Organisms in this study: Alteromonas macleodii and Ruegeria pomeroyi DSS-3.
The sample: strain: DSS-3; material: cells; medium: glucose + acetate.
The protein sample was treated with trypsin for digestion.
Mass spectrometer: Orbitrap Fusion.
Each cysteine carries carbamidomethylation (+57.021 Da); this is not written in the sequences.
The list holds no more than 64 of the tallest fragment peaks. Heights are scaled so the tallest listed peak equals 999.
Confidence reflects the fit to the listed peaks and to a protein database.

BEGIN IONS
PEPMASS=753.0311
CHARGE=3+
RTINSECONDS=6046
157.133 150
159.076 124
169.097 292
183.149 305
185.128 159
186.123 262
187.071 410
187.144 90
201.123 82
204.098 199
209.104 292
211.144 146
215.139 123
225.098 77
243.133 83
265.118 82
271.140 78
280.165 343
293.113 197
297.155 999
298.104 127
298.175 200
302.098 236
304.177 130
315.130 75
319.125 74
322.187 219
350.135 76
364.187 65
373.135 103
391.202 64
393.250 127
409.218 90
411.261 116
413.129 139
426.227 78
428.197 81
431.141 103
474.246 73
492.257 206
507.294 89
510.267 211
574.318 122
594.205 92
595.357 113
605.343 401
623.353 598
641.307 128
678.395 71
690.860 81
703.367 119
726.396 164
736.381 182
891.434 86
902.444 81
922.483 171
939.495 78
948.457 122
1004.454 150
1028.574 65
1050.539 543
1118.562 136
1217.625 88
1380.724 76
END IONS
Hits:
#1 HAISTIMPAQPISLYEGEDAN 99%
Elemental formula: C98H153N25O34S
Calculated monoisotopic mass: 2256.0732 Da
Precursor mass error: -0.8 ppm
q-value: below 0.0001
Protein's organism: Ruegeria pomeroyi
Residues the ladder does not order: H1-A2, M7-P8, P11-E18, A20-N21
Peak annotations: 187.07 y2-NH3 | 204.10 y2 | 209.10 b2 | 280.17 internal PIS-H2O | 297.16 internal PAQ | 298.18 internal PIS | 302.10 y3-NH3 | 304.18 b3-H2O | 319.13 y3 | 322.19 b3 | 350.14 internal YEG | 364.19 internal SLY | 373.14 internal GEDA | 409.22 b4 | 411.26 internal PISL | 426.23 b8++ | 428.20 internal MPAQ | 431.14 y4-NH3 | 492.26 b5-H2O | 507.29 internal PAQPI | 510.27 b5 | 595.36 a6 | 605.34 b6-H2O | 623.35 b6 | 703.37 internal PISLYE | 736.38 b7-H2O | 922.48 b9 | 1050.54 b10